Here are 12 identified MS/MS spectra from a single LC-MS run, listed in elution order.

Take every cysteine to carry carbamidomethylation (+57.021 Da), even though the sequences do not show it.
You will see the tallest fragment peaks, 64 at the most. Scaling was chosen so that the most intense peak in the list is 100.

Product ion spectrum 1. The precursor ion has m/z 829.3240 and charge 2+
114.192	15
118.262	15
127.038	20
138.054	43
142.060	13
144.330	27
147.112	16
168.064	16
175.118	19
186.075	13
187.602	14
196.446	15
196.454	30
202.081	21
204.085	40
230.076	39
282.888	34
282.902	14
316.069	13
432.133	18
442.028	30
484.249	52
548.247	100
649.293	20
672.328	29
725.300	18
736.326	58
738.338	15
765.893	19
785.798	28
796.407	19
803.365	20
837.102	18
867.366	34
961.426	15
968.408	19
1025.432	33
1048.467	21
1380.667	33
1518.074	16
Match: NDSDNSGTMSTPEM[Oxidation]R
Chance of being right: 99%
Intensity explained: 47%
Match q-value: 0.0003
Peak identities:
y1+ +R	175.12
y4+ +PEM[Oxidation]	548.25
y5+ +T	649.29
y6+ +S	736.33
y7+ +M	867.37
y8+ +T	968.41
y9+ +G	1025.43
b2+ +ND	230.08
b4+ +SD	432.13
y4-CH4SO+	484.25
y6-CH4SO+	672.33
y7-CH4SO+	803.37
y10-CH4SO+	1048.47
a2+	202.08

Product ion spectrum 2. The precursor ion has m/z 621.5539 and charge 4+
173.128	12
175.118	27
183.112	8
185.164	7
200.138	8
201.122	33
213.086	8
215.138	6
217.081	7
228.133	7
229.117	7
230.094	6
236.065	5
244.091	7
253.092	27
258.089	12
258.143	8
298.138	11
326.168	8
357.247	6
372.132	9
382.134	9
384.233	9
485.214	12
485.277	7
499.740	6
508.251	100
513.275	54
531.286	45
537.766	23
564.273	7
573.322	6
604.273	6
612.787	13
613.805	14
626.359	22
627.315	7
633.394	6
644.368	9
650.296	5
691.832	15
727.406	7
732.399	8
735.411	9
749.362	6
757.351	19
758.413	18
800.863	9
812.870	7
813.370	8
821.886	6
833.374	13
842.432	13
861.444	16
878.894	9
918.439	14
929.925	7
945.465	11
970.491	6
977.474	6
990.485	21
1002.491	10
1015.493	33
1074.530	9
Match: RINELTDQMEEEHRIANEQK
Chance of being right: 90%
Intensity explained: 22%
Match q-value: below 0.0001
Peak identities:
y10++	627.32
y11++ +E	691.83
y12++ +M	757.35
y14++ +DQ	878.89
b3+ +RIN	384.23
b4+ +E	513.28
b5+ +L	626.36
b6+ +T	727.41
b7+ +D	842.43
b8+ +Q	970.49
y2-NH3+	258.14
y13-NH3++	812.87
a4+	485.28
y13-NH3++ iso1	813.37

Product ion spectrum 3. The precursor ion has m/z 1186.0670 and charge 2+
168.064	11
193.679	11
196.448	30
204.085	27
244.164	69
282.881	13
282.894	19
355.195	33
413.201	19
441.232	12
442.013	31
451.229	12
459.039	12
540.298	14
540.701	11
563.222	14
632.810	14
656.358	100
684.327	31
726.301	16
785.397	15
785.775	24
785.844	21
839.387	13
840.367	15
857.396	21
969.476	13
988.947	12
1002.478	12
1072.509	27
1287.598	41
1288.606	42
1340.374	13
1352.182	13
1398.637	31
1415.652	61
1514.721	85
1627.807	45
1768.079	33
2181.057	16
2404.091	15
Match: SASNGPTEIVQTNGETEPSVEPK
Chance of being right: 90%
Intensity explained: 62%
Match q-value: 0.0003
Peak identities:
y2+ +PK	244.16
y6+	656.36
y7+ +E	785.40
y10+ +GET	1072.51
y12+ +TN	1287.60
y13+ +Q	1415.65
y14+ +V	1514.72
y15+ +I	1627.81
b9+	857.40
y3-H2O+	355.20
y13-NH3+	1398.64
b8-H2O+	726.30
b9-H2O+	839.39
b9-NH3+	840.37
int. EPSV	413.20
int. PTEI	441.23
int. PTEIV	540.30
y12+ iso1	1288.61

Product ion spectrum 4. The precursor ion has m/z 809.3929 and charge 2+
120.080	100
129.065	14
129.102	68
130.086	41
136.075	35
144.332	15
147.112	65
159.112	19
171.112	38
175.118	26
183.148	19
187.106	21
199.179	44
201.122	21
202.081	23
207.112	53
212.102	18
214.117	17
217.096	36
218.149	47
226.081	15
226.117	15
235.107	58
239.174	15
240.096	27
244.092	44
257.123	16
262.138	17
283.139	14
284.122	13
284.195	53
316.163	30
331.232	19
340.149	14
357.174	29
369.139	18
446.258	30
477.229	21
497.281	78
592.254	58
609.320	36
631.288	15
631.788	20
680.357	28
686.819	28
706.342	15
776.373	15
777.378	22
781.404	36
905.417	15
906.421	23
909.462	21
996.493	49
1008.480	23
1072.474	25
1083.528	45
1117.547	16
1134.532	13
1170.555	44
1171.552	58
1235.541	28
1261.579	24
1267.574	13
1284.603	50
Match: FSVNSSSQTAYDIAK
Chance of being right: 99%
Intensity explained: 54%
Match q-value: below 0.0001
Peak identities:
y1+ +K	147.11
y2+ +A	218.15
y3+ +I	331.23
y4+ +D	446.26
y5+ +Y	609.32
y6+ +A	680.36
y7+ +T	781.40
y8+ +Q	909.46
y9+ +S	996.49
y10+ +S	1083.53
y11+ +S	1170.56
y12+ +N	1284.60
b2+ +FS	235.11
y1-H2O+	129.10
y1-NH3+	130.09
y2-NH3+	201.12
y12-NH3+	1267.57
b2-H2O+	217.10
b3-H2O+	316.16
a2+	207.11
int. SV-CO	159.11
int. SV	187.11
int. NS	202.08
int. VN	214.12
immonium F	120.08
immonium Y	136.08
y11+ iso1	1171.55

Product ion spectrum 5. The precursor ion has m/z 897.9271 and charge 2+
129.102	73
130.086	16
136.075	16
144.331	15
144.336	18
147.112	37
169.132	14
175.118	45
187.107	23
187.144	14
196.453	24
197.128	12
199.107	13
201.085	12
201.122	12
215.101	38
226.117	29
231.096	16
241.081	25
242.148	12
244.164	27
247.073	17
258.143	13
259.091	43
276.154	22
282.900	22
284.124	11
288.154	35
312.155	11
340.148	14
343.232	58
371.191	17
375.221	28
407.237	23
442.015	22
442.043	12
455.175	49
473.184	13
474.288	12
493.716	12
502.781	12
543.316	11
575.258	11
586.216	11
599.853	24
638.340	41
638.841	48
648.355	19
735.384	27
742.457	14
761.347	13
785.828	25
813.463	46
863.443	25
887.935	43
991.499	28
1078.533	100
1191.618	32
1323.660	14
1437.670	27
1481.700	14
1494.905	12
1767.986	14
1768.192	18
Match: EEVDMLSQQSSSVVEK
Chance of being right: 99%
Intensity explained: 41%
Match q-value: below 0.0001
Peak identities:
y1+ +K	147.11
y2+ +E	276.15
y3+ +V	375.22
y4+ +V	474.29
y6+ +SS	648.36
y7+ +S	735.38
y8+ +Q	863.44
y9+ +Q	991.50
y10+ +S	1078.53
y11+ +L	1191.62
y13+ +DM	1437.67
b2+ +EE	259.09
b4+ +VD	473.18
y1-H2O+	129.10
y1-NH3+	130.09
y2-H2O+	258.14
y5-H2O+	543.32
b2-H2O+	241.08
b3-H2O+	340.15
b4-H2O+	455.18
b5-H2O+	586.22
a2+	231.10

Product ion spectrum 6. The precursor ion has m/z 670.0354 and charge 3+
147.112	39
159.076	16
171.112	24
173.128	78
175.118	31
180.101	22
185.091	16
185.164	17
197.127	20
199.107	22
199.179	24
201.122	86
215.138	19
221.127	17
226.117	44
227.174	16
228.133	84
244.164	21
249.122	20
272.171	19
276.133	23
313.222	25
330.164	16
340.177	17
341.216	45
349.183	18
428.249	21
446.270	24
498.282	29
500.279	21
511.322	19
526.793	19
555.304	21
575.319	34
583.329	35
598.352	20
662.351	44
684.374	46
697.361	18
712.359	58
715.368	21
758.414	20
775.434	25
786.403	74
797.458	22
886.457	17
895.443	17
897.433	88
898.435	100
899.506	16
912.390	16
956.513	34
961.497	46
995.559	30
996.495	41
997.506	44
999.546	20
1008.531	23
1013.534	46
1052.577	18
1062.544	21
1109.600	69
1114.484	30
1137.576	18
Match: RLEAASSALGGPTLTHAVTR
Chance of being right: 99%
Intensity explained: 28%
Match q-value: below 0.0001
Peak identities:
y1+ +R	175.12
y4+ +AVT	446.27
y5+ +H	583.33
y6+ +T	684.37
y7+ +L	797.46
y9+ +PT	995.56
y9++	498.28
y10+ +G	1052.58
y10++	526.79
y11+ +G	1109.60
y11++	555.30
b7+	715.37
b8+ +A	786.40
b10+ +LG	956.51
b11+ +G	1013.53
b7-H2O+	697.36
b7-H2O++	349.18
a8+	758.41
Apparently also in the isolation window: GGLLVGQPDEVPR, 2+, precursor 668.86. Ions: b3+ 228.13, y2+ 272.17, b4+ 341.22, y4+ 500.28, y6+ 712.36, y8+ 897.43

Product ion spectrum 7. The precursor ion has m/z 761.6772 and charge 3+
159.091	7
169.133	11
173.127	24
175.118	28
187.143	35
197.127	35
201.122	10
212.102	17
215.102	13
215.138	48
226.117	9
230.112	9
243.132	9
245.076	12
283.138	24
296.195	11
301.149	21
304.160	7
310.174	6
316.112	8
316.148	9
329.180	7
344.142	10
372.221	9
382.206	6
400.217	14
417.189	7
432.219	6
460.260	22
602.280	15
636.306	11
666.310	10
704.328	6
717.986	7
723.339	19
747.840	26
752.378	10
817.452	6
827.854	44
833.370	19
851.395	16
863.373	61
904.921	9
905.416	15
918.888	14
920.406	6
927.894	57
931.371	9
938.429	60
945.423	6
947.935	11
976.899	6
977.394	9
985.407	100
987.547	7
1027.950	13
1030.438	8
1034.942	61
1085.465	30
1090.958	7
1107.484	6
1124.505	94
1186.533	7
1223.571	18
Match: LTVDEACYQGVVDEEDRER
Chance of being right: 99%
Intensity explained: 61%
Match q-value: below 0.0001
Peak identities:
y1+ +R	175.12
y2+ +E	304.16
y3+ +R	460.26
y5+ +ED	704.33
y6+ +E	833.37
y6++	417.19
y10++	602.28
y11++ +Q	666.31
y12++ +Y	747.84
y13++ +C	827.85
y14++ +A	863.37
y15++ +E	927.89
y16++ +D	985.41
y17++ +V	1034.94
y18++ +T	1085.47
b2+ +LT	215.14
y7-NH3+	931.37
y8-NH3+	1030.44
y10-NH3+	1186.53
y15-H2O++	918.89
y16-NH3++	976.90
b2-H2O+	197.13
b3-H2O+	296.20
a2+	187.14
int. TV-CO	173.13
int. TV	201.12
int. VD	215.10
int. DE	245.08
int. DEA	316.11
int. TVD	316.15
int. VDE	344.14
y16-NH3++ iso1	977.39

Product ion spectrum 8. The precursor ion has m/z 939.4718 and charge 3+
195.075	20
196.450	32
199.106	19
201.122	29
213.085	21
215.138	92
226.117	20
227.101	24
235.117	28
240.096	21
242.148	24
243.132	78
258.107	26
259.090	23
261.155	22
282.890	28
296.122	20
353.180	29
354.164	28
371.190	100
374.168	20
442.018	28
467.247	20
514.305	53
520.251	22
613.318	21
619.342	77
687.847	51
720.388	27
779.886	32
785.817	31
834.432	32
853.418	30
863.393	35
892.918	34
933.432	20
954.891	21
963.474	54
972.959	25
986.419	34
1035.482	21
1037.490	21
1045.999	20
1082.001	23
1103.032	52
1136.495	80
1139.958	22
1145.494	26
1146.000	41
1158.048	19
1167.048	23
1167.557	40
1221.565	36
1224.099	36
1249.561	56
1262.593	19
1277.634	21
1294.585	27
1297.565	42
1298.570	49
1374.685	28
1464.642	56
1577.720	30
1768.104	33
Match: LEQLELEQQKIDEEQENTPEFVK
Chance of being right: 90%
Intensity explained: 39%
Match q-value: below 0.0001
Peak identities:
y5+	619.34
y6+ +T	720.39
y7+ +N	834.43
y8+ +E	963.47
y12+	1464.64
y13+ +I	1577.72
y14++ +K	853.42
y17++ +EQQ	1046.00
y19++ +EL	1167.05
b2+ +LE	243.13
b3+ +Q	371.19
b5+ +LE	613.32
y16-NH3++	972.96
y17-NH3++	1037.49
y19-H2O++	1158.05
b3-H2O+	353.18
b3-NH3+	354.16
b4-NH3+	467.25
a2+	215.14
int. PEF	374.17
y19++ iso1	1167.56

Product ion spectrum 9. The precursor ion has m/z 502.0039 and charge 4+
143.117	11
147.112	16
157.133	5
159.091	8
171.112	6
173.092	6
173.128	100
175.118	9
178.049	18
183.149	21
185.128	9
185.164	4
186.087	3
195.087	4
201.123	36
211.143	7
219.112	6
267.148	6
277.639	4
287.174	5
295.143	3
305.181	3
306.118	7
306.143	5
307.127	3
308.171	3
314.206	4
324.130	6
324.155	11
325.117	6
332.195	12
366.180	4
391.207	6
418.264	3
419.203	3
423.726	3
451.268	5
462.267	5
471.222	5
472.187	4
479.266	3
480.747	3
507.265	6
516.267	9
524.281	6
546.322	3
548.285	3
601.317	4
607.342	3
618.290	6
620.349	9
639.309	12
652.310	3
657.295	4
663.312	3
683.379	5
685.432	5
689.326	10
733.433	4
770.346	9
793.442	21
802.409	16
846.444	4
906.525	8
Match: EGHIYGFGLANYHQLGTK
Chance of being right: 99%
Intensity explained: 23%
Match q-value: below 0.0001
Peak identities:
y1+ +K	147.11
y3+ +GT	305.18
y4+ +L	418.26
y5+ +Q	546.32
y6+ +H	683.38
y7+ +Y	846.44
y7++	423.73
y8++ +N	480.75
y9++ +A	516.27
y11++ +GL	601.32
b3+ +EGH	324.13
b4++ +I	219.11
b6+ +YG	657.30
y4-NH3++	201.12
y9-H2O++	507.27
b3-H2O+	306.12
b4-H2O+	419.20
int. GHI	308.17

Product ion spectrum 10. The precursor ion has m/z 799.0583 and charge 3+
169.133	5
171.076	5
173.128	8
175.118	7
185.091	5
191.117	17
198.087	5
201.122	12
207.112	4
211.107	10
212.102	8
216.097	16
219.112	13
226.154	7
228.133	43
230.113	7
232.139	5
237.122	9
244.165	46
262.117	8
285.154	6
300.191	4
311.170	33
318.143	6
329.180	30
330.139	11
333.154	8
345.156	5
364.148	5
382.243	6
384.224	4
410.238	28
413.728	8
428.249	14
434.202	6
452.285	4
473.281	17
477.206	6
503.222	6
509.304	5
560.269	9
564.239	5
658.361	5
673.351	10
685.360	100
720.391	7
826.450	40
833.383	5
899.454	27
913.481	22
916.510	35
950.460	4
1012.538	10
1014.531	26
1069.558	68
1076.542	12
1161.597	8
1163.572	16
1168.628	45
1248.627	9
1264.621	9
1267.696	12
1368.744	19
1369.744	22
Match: NSQFSPSSLGAASFTSPANLQQR
Chance of being right: 90%
Intensity explained: 15%
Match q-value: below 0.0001
Peak identities:
y1+ +R	175.12
y5+	658.36
y7+ +PA	826.45
y7++	413.73
y8+ +S	913.48
y9+ +T	1014.53
y10+ +F	1161.60
y11+ +S	1248.63
b3+ +NSQ	330.14
b4+ +F	477.21
b5+ +S	564.24
Apparently also in the isolation window: VQTVVGLVDPDQLGR, 2+, precursor 798.44. Ions: b2+ 228.13, y2+ 232.14, b3+ 329.18, b4+ 428.25, y4+ 473.28, y6+ 685.36, y8+ 899.45, y9+ 1012.54, y10+ 1069.56, y11+ 1168.63, y12+ 1267.70, y13+ 1368.74

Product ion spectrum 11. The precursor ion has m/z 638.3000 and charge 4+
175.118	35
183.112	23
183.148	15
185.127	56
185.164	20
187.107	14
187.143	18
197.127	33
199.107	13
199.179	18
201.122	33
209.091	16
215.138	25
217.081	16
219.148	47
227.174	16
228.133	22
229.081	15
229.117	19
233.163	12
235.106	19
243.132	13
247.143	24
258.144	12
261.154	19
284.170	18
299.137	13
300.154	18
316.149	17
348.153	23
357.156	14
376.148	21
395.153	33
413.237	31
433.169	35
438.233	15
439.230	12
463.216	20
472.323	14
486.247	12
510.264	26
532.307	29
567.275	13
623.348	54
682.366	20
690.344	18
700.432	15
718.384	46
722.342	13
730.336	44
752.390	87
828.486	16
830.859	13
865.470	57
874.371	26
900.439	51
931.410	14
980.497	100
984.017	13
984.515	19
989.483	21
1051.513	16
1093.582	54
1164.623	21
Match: FVTDVQISCGWMHSGYPVMAHK
Chance of being right: 90%
Intensity explained: 13%
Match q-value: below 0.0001
Peak identities:
y2+ +HK	284.17
y4+ +MA	486.25
y6+ +PV	682.37
y9+ +SGY	989.48
y14++	830.86
y15++ +S	874.37
b2+ +FV	247.14
b4+ +TD	463.22
b6+ +VQ	690.34
a2+	219.15

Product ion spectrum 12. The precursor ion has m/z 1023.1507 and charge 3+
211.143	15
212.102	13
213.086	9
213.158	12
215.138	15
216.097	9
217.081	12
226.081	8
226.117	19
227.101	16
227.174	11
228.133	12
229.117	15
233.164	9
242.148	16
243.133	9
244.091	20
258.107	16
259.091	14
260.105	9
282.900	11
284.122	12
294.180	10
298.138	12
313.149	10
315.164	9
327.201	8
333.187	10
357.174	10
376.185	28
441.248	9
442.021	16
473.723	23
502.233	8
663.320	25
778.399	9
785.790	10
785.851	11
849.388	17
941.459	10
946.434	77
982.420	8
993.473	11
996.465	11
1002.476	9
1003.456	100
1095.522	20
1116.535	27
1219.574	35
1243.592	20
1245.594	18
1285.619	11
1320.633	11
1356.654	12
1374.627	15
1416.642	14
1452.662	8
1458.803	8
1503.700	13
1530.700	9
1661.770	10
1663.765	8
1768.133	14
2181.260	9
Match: DLSQSYSAQVMQLIEEELGPGEACVASR
Chance of being right: 90%
Intensity explained: 39%
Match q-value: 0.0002
Peak identities:
y3+ +ASR	333.19
y6+ +ACV	663.32
y8+ +GE	849.39
y9+ +P	946.43
y9++	473.72
y10+ +G	1003.46
y10++	502.23
y11+ +L	1116.54
y12+ +E	1245.59
y13+ +E	1374.63
b2+ +DL	229.12
b3-H2O+	298.14
int. GPG	212.10
int. GEA	258.11
int. PGE	284.12

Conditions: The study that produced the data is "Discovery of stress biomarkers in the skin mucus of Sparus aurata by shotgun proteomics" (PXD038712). Sample source (organism): Sparus aurata. Sample conditions: material: skin mucus; treatment: hypoxia. Proteolysis: trypsin. Instrument used: Q Exactive.